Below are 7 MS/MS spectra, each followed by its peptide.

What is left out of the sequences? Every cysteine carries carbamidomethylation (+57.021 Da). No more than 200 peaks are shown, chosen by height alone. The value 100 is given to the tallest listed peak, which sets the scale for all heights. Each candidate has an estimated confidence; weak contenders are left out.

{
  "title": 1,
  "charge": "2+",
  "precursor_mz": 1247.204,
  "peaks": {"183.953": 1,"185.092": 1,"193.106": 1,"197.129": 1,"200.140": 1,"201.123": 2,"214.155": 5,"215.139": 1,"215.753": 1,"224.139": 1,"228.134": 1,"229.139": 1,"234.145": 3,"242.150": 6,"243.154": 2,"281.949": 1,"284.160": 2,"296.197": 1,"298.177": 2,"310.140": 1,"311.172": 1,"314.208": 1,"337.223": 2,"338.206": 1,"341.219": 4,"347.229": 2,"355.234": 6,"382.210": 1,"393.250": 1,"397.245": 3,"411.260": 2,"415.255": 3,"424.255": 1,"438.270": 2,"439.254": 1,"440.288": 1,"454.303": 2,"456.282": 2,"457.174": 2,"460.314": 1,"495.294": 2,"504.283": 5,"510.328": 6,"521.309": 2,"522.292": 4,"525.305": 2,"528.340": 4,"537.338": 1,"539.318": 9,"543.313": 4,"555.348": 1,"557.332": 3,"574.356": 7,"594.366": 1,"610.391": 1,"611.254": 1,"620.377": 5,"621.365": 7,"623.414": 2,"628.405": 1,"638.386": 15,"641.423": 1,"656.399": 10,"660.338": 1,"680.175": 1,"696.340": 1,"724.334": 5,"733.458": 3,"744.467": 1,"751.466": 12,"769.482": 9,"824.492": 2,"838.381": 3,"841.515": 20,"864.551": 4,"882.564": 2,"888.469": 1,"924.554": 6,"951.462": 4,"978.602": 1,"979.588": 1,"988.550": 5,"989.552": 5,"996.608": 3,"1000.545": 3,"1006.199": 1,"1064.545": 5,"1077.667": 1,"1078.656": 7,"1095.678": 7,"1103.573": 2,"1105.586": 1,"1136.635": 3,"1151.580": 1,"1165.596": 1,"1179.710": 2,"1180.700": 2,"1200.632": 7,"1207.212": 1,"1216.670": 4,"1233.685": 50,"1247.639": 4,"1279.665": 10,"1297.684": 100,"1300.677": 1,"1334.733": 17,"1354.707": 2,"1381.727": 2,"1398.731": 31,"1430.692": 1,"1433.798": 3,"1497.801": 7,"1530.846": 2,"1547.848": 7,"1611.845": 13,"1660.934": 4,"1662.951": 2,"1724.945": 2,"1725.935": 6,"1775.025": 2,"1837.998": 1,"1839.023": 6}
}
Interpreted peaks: int IT-H2O (197.13); int LN-CO (200.14); int TV (201.12); a2 (214.16); int IT (215.14); b2-H2O (224.14); int LN (228.13); y2 (234.15); b2 (242.15); b2 iso1 (243.15); int TVL-H2O (296.20); int VTP (298.18); int PPD (310.14); int TVL (314.21); b3-H2O (337.22); b3-NH3 (338.21); int LLN (341.22); y3 (347.23); b3 (355.23); int PGIN (382.21); int ITTV (415.26); b4-H2O (438.27); b4-NH3 (439.25); int VLLN (440.29); int INLI (454.30); b4 (456.28); int PPDM[Oxidation] (457.17); y4 (460.31); int PGINL (495.29); b5-H2O (539.32); b5 (557.33); y5 (574.36); int PPDM[Oxidation]PG (611.25); a6 (628.41); b6-H2O (638.39); b6 (656.40); y7 (744.47); b7-H2O (751.47); b7 (769.48); y8-NH3 (824.49); y8 (841.52); b8-H2O (864.55); b8 (882.56); y9-CH4SO (924.55); b9-H2O (978.60); b9-NH3 (979.59); y9 (988.55); y9 iso1 (989.55); b9 (996.61); b10-H2O (1077.67); b10-NH3 (1078.66); b10 (1095.68); y10 (1103.57); y11-CH4SO (1136.64); b11-NH3 (1179.71); y11 (1200.63); y12-CH4SO (1233.69); y12-H2O (1279.67); y12 (1297.68); y13-CH4SO (1334.73); y13 (1398.73); y14-CH4SO (1433.80); y14 (1497.80); y15-CH4SO (1547.85); y15 (1611.85); y16-CH4SO (1660.93); y17 (1838.00)
Best candidate: QIITTVLLNVTPPDM[Oxidation]PGINLISK
Reliability: almost certain, 99%
Modifications: oxidation on M15
Explained intensity: 77%
Protein's organism: Saccharomyces cerevisiae

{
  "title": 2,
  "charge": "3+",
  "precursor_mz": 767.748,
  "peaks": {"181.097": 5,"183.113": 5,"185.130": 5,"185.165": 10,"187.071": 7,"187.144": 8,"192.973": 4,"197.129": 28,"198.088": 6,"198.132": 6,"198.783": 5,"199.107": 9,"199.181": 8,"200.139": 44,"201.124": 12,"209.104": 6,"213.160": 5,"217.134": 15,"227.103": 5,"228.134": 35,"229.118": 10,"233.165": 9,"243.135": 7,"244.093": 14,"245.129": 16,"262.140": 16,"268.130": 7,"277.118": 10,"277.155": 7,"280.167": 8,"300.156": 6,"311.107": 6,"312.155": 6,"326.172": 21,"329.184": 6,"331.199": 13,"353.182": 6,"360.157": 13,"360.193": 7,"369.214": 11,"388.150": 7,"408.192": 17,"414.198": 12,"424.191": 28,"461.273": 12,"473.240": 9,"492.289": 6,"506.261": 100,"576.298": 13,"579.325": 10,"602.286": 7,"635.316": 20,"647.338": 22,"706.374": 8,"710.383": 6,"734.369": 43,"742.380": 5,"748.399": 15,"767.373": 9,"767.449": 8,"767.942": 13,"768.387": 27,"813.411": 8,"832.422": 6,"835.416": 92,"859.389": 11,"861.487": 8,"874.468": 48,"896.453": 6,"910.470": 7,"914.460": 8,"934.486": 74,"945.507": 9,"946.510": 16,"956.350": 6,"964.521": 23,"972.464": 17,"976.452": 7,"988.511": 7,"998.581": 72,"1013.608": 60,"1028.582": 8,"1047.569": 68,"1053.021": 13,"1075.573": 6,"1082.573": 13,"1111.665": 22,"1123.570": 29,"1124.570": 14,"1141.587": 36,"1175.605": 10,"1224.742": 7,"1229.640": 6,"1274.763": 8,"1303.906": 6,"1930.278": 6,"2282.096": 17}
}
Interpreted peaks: a2 (200.14); b2 (228.13); b3-NH3 (268.13); int LGE (300.16); int INT (329.18); b4 (414.20); y4 (461.27); y5 (576.30); y6 (647.34); y7 (734.37); b7 (742.38); b8 (813.41); y8 (835.42); y9 (934.49); y10 (1047.57); b11-H2O (1123.57); b11-H2O iso1 (1124.57); b11 (1141.59)
Best candidate: NLGEINTALNTLLVTSADSNLK
Reliability: almost certain, 99%
Modifications: none
Explained intensity: 33%
Protein's organism: Saccharomyces cerevisiae

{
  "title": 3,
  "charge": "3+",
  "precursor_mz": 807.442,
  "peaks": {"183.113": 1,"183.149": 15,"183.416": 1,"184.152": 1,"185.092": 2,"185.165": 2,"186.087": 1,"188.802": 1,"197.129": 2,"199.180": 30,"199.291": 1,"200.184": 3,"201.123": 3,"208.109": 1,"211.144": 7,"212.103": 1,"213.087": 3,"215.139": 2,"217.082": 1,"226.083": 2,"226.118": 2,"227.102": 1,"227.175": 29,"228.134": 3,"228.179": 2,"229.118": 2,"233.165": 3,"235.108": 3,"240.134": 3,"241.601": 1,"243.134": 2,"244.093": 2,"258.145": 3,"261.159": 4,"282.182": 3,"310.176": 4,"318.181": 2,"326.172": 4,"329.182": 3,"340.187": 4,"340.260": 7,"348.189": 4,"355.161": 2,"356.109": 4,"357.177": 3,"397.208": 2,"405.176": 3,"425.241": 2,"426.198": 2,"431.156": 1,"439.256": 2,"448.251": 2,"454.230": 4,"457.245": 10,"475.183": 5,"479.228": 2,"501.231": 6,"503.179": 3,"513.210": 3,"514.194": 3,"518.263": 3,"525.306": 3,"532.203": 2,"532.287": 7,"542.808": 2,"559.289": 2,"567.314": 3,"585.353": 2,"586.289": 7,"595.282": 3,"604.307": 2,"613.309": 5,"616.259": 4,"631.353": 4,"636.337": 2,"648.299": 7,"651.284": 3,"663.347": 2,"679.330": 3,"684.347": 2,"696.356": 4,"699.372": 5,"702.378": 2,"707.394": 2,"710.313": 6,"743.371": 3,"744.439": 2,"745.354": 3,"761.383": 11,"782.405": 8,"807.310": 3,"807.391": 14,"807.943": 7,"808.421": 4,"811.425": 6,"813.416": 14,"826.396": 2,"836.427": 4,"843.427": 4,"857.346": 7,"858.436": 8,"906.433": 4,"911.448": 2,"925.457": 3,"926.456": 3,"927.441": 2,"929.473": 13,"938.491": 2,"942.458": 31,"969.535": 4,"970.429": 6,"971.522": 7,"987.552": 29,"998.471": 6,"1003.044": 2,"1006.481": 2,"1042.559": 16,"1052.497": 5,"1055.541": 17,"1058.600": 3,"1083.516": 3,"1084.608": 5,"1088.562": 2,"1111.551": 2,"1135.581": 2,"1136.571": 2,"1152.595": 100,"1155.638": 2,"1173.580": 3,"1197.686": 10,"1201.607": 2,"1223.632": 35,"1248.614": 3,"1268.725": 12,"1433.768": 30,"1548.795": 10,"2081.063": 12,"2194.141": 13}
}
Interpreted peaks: int PI-CO (183.15); int PI-CO iso1 (184.15); int DP-CO (185.09); a2 (199.18); a2 iso1 (200.18); int PI (211.14); int DP (213.09); int IE-CO (215.14); int EN-H2O (226.08); b2 (227.18); int NL (228.13); b2 iso1 (228.18); int IF-CO (233.17); int EK-H2O (240.13); int IE (243.13); int EN (244.09); int EK (258.15); int IF (261.16); int PIA (282.18); y2 (310.18); int IFG (318.18); int DPI (326.17); int AEK (329.18); int PIE (340.19); b3 (340.26); int IEN (357.18); int DPIA (397.21); int FGAE (405.18); int PIEN (454.23); y3 (457.25); b10 2+ (542.81); int PIENL (567.31); y4 (586.29); int PIENLE (696.36); y5 (699.37); y6 (813.42); y7 (942.46); b9-H2O (969.54); b9 (987.55); y8 (1055.54); b10 (1084.61); y19-H2O 2+ (1088.56); y9 (1152.60); b11 (1197.69); y10 (1223.63); b12 (1268.73); y12 (1433.77); y13 (1548.80); y18 (2081.06); y19 (2194.14)
Best candidate: IIIFGAEKDPIAPIENLEFYK
Reliability: almost certain, 99%
Modifications: none
Explained intensity: 62%
Protein's organism: Saccharomyces cerevisiae

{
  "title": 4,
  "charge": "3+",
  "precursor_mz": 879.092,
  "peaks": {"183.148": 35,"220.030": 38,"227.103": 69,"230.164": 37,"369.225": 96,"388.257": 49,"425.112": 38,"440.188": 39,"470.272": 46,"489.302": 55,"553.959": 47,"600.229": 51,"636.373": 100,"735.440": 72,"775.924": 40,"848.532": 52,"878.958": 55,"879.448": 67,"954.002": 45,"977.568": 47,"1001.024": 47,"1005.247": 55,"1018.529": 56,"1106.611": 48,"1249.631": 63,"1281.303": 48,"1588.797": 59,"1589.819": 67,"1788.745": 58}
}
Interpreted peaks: y3 (388.26); y4 (489.30); b6 (600.23); y5 (636.37); y6 (735.44); y7 (848.53); y16 2+ (954.00); y8 (977.57); y17 2+ (1018.53); y9 (1106.61)
Best candidate: [Gln->pyro-Glu]-QASSNEEEDLSDKLEEIVFTQLK
Reliability: highly likely, 90%
Modifications: cyclisation to pyroglutamate on the N-terminus
Explained intensity: 36%
Protein's organism: Saccharomyces cerevisiae

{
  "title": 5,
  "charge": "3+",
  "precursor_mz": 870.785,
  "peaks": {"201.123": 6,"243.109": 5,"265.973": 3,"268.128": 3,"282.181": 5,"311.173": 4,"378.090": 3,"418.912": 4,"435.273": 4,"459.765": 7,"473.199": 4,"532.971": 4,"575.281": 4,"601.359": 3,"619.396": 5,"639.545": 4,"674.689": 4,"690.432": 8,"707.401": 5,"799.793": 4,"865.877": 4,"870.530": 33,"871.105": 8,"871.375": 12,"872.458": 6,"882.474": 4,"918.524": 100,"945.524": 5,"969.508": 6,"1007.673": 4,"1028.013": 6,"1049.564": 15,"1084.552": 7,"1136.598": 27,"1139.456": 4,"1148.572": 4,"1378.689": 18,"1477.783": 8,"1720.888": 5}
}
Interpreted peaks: int SI (201.12); int NQ (243.11); y3 (435.27); y8 2+ (459.77); b6-H2O (575.28); y5 (619.40); y6 (690.43); b9-H2O (872.46); y8 (918.52); y9 (1049.56); y10 (1136.60); y12 (1378.69); y16 (1720.89)
Best candidate: GLYSATPSISGVVNQSMPMAAIFLR
Reliability: highly likely, 90%
Modifications: none
Explained intensity: 57%
Protein's organism: Saccharomyces cerevisiae

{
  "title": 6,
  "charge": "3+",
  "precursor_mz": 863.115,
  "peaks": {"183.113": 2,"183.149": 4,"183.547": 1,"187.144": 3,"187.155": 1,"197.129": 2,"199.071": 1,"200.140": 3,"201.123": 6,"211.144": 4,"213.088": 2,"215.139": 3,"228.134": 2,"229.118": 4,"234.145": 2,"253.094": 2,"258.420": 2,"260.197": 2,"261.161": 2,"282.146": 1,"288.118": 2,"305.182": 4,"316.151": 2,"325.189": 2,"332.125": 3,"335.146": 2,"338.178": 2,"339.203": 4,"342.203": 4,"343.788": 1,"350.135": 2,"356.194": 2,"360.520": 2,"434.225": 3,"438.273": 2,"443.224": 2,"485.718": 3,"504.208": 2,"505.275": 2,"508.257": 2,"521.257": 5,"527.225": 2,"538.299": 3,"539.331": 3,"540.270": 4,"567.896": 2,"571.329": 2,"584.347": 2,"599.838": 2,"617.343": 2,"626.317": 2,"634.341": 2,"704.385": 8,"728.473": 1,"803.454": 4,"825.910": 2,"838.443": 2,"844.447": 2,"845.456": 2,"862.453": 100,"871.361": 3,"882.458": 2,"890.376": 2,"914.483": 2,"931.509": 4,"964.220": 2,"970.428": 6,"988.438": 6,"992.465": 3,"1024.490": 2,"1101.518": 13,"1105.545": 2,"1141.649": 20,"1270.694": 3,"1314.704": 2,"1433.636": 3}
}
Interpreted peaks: a2 (200.14); b2 (228.13); y2 (260.20); b3-H2O (338.18); int PLQ (339.20); b3 (356.19); int PLQV (438.27); b4 (443.22); b5-H2O (538.30); y10 2+ (571.33); y6 (704.39); y7 (803.45); y8-NH3 (914.48); y8 (931.51); y10 (1141.65); y11 (1270.69)
Best candidate: NLQSILNSSSSWEPLQVSLEDIK
Reliability: highly likely, 90%
Modifications: none
Explained intensity: 20%
Protein's organism: Saccharomyces cerevisiae

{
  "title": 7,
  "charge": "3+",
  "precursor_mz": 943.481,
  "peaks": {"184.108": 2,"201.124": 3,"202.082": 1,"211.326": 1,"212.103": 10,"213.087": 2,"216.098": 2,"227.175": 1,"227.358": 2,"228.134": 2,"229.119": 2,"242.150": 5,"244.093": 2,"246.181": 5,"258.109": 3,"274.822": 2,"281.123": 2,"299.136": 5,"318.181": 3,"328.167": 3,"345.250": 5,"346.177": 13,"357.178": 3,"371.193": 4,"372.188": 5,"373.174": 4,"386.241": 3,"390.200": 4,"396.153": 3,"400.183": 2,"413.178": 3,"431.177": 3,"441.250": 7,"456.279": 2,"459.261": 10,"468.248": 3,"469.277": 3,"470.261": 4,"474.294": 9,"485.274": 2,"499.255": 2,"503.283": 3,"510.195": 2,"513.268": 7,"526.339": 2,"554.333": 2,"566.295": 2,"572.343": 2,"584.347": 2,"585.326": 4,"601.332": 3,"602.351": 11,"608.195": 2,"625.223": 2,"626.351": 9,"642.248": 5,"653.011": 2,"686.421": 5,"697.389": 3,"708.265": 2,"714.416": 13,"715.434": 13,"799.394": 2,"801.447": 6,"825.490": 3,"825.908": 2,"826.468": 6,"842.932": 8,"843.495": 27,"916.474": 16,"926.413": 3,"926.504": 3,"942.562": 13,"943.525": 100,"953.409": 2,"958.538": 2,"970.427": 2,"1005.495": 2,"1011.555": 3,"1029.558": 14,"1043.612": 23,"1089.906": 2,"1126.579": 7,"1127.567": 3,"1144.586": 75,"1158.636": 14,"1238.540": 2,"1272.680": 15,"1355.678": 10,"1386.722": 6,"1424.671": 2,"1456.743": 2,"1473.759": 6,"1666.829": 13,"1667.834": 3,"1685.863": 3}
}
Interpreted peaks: int PN-CO (184.11); int VT (201.12); int NS (202.08); int PN (212.10); int DP (213.09); int TN (216.10); int NI (228.13); int DL (229.12); int QI (242.15); y2 (246.18); int QE (258.11); int PNS-H2O (281.12); int PNS (299.14); y3 (345.25); int QEV (357.18); int IQE (371.19); int GVTN (372.19); b4 (386.24); int PNSN (413.18); int SDLD (431.18); y4-H2O (456.28); b5-H2O (469.28); b5-NH3 (470.26); y4 (474.29); int QIQE (499.26); y5-H2O (584.35); y5-NH3 (585.33); b6 (601.33); y5 (602.35); int PNSNND (642.25); a7 (686.42); b7-NH3 (697.39); b7 (714.42); y6 (715.43); b8 (801.45); y7-H2O (825.49); y7-NH3 (826.47); y15 2+ (842.93); y7 (843.50); b9 (916.47); y18-H2O 2+ (1005.50); b10-H2O (1011.56); b10 (1029.56); y9 (1043.61); b11-H2O (1126.58); b11-NH3 (1127.57); b11 (1144.59); y10 (1158.64); y11 (1272.68); b13 (1355.68); y12 (1386.72); y13 (1473.76); y15-H2O (1666.83); y15-H2O iso1 (1667.83)
Best candidate: KTGVTNISDLDPNSNNDTVQIQEVVK
Reliability: almost certain, 99%
Modifications: none
Explained intensity: 63%
Protein's organism: Saccharomyces cerevisiae

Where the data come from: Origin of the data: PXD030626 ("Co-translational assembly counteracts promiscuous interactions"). Sample source (organism): Saccharomyces cerevisiae. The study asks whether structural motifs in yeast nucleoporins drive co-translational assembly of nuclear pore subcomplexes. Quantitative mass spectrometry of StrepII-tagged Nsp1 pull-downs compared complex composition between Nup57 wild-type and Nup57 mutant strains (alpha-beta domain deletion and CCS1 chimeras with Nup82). Enzymatic digestion was performed using trypsin. Acquisition instrument: Orbitrap Fusion Lumos. Charge deconvolution was applied to those fragments whose charge was readable.